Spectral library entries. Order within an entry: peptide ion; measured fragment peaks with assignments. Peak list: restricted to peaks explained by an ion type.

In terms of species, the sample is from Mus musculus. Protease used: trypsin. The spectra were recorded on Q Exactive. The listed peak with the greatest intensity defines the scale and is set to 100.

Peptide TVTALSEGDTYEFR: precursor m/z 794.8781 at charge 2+
{173.0922, 7%} "TA internal"
{173.1287, 50%} "a2+"
{201.1233, 25%} "b2+"
{284.1602, 10%} "b3-H2O+"
{302.1706, 8%} "b3+"
{355.1972, 22%} "b4-H2O+"
{715.3411, 46%} "y5+"
{887.3869, 56%} "y7+"
{1016.4308, 14%} "y8+"
{1103.4614, 100%} "y9+"
{1216.5477, 30%} "y10+"
{1287.5728, 11%} "y11+"
{1388.6311, 13%} "y12+"
Certainty: 0.99

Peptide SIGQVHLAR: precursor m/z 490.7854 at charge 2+
{173.1289, 93%} "a2+"
{175.1194, 12%} "y1+"
{201.1241, 12%} "b2+"
{246.1565, 10%} "y2+"
{496.3007, 44%} "y4+"
{595.3702, 20%} "y5+"
{763.4280, 14%} "y7-NH3+"
{780.4470, 100%} "y7+"
Certainty: 0.99